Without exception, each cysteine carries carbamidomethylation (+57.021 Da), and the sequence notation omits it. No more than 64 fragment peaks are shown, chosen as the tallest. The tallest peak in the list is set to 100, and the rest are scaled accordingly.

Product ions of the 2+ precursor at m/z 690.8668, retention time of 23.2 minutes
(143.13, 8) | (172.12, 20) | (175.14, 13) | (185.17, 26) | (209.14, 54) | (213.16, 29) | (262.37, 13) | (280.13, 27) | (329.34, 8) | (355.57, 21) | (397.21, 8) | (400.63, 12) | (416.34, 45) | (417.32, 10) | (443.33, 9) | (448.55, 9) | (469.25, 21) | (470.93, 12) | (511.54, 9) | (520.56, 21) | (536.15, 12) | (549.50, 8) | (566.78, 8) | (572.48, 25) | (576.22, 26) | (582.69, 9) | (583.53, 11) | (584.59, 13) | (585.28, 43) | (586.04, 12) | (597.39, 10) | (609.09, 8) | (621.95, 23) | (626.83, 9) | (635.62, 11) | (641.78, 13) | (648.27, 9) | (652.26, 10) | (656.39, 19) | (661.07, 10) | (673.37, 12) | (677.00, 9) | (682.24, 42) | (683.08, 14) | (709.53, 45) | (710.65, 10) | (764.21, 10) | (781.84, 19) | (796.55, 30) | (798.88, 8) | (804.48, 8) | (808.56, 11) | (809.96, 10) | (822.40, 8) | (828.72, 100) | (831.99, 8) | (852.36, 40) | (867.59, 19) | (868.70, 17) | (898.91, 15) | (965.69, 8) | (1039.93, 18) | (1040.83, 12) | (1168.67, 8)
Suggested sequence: VLETASAHGVSPGR
Probability: 0.99
Theoretical neutral mass: 1379.7157 Da | Intensity explained: 32% | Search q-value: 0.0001 | Source protein: Cell division protein FtsA (ftsA, A0A1S1P3B6) | Taxon: Methylorubrum extorquens | Observed mass: 1379.719 Da | Residues whose order the peaks leave open: V1-L2, S6-A7, G9-V10, P12-G13
Peak identities: y1 (175.14) | y3 (329.34) | y4 (416.34) | y6 (572.48) | y7 (709.53) | y7++ (355.57) | y9 (867.59) | y11++ (520.56) | y12 (1168.67) | y12++ (585.28) | b2 (213.16) | b4 (443.33) | b10 (965.69) | b6-H2O (583.53) | p-H2O++ (682.24) | y4 isotope (417.32) | y7 isotope (710.65)

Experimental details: In terms of species, the sample is from Methylorubrum extorquens PA1. Recorded for this sample: strain: PA1; material: bacterial cells. Digested with trypsin. Measured on Orbitrap Fusion (HCD). Fragments were measured at unit resolution, so match them within 0.5 m/z.